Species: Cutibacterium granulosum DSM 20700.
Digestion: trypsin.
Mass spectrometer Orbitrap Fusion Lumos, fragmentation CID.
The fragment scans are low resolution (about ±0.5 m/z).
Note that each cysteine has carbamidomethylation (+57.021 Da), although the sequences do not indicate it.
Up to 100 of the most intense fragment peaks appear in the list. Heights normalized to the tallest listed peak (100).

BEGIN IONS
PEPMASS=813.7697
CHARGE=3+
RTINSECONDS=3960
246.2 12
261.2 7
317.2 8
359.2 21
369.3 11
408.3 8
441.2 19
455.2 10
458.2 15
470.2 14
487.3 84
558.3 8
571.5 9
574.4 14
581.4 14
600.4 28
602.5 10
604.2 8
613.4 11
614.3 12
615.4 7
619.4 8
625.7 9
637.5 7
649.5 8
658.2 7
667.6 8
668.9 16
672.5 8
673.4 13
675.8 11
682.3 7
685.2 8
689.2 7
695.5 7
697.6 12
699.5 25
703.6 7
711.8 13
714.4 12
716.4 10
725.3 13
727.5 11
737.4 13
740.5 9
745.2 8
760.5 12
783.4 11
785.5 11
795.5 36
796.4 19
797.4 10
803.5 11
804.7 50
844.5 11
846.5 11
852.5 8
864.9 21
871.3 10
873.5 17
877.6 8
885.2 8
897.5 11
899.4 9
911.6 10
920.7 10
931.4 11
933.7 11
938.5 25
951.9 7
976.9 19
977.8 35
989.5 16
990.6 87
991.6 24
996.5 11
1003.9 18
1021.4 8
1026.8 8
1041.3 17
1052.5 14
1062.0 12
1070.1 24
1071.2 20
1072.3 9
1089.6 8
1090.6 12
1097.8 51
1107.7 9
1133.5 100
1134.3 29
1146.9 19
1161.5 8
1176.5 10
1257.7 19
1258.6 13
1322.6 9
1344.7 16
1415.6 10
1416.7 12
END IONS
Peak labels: 1133.5 (b24^2+); 990.6 (y9); 487.3 (y4); 1097.8 (b23^2+); 600.4 (y5); 938.5 (b9); 699.5 (y6); 991.6 (y9 M+1); 359.2 (y3); 976.9 (b21^2+); 1041.3 (b22^2+); 873.5 (y18^2+); 725.3 (b16^2+); 1090.6 (b11-18 or y22-18^2+); 246.2 (y2); 846.5 (y7); 675.8 (b15^2+); 602.5 (y12^2+); 920.7 (b20^2+); 911.6 (b20-18^2+); 1089.6 (y10)
Hits:
1) IGAHDSLLMIGGAGGVGSM[Oxidation]VIQLAR - 99%
Modifications: oxidation on M19
Formula: C104H179N31O32S2
Precursor mass error: +4.0 ppm
Matched intensity: 38%
Bond coverage: 12 of 24